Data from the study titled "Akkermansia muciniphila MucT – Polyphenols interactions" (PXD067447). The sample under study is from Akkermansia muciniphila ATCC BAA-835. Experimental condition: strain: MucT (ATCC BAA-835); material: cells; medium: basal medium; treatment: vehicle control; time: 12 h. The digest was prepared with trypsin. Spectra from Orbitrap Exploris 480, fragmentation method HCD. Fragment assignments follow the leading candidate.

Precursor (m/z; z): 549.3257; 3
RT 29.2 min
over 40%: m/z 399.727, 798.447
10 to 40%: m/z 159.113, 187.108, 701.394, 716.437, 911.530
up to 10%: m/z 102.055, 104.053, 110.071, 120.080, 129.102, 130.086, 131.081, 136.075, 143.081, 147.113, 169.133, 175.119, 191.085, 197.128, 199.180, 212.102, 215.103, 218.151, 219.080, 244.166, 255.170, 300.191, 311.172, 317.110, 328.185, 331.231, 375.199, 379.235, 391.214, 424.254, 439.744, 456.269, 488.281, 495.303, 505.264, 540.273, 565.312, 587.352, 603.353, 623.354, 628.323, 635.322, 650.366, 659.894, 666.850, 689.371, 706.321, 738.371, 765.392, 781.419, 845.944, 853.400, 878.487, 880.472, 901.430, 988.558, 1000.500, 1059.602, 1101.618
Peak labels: 102.06: imm. E, 120.08: imm. F, 129.10: y1-H2O, 130.09: y1-NH3, 147.11: y1, 187.11: a2, 215.10: b2, 218.15: y2, 300.19: a3, 328.19: b3, 331.23: y3, 603.35: y10²⁺, 659.89: y11²⁺, 716.44: y12²⁺
Rank 1: DVLLSENRFKLLAK (90%)
Modifications: none
Error: -0.6 ppm
Intensity explained: 23%
Organism: Akkermansia muciniphila
Residues the ladder does not order: D1-V2, S5-L11
Likely also present: SVIPNVLAER/2 at m/z 549.32, with 175.12: y1, 375.20: y3, 488.28: y4, 587.35: y5, 701.39: y6, 798.45: y7, 911.53: y8